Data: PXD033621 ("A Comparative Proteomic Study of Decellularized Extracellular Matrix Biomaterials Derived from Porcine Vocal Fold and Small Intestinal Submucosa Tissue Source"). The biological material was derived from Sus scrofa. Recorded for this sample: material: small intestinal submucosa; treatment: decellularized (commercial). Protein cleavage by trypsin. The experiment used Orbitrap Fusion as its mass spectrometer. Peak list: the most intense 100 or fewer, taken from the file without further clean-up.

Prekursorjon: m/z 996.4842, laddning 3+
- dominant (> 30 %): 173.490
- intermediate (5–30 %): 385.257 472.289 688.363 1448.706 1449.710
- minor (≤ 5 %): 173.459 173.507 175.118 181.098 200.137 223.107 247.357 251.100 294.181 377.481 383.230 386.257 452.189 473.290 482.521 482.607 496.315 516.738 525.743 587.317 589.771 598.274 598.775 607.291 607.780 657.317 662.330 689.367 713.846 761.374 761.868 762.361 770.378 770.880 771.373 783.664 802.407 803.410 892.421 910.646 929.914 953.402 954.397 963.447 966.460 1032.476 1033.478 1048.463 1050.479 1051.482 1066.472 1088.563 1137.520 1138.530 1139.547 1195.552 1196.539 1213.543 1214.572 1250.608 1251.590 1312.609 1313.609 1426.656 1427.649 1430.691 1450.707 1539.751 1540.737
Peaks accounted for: 175.118 is y1, 383.230 is int. PTIA, 385.257 is y3, 386.257 is y3 iso1, 452.189 is b4, 472.289 is y4, 473.290 is y4 iso1, 496.315 is int. PTIAL, 516.738 is b10-H2O²⁺, 525.743 is b10²⁺, 587.317 is y5, 598.274 is b11-H2O²⁺, 598.775 is b11-H2O²⁺ iso1, 662.330 is b6, 688.363 is y6, 689.367 is y6 iso1, 713.846 is b13²⁺, 761.374 is b14-H2O²⁺, 761.868 is b14-NH3²⁺, 770.378 is b14²⁺, 770.880 is b14²⁺ iso1, 802.407 is y7, 803.410 is y7 iso1, 892.421 is b8, 953.402 is y8, 954.397 is y8 iso1, 963.447 is b9, 1032.476 is b10-H2O, 1033.478 is b10-H2O iso1, 1048.463 is y9-H2O, 1050.479 is b10, 1051.482 is b10 iso1, 1066.472 is y9, 1137.520 is y10, 1138.530 is y10 iso1, 1195.552 is b11-H2O, 1196.539 is b11-NH3, 1213.543 is b11, 1250.608 is y11, 1312.609 is b12, 1313.609 is b12 iso1, 1426.656 is b13, 1427.649 is b13 iso1, 1430.691 is y13-H2O, 1448.706 is y13, 1449.710 is y13 iso1, 1450.707 is y13 iso2, 1539.751 is b14
Top hit: ADHQPLTEASYVNLPTIALC[Trioxidation]NTDSPLR (90%)
Molecular formula: C127H203N35O46S | Theoretical neutral mass: 2986.4342 Da | Precursor mass error: -1.2 ppm | Intensity explained: 47% | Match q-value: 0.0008 | Observed mass: 2986.431 Da | Order not fixed by the main ion series: A1-Q4, P5-L6, T7-E8, P15-T16, P25-L26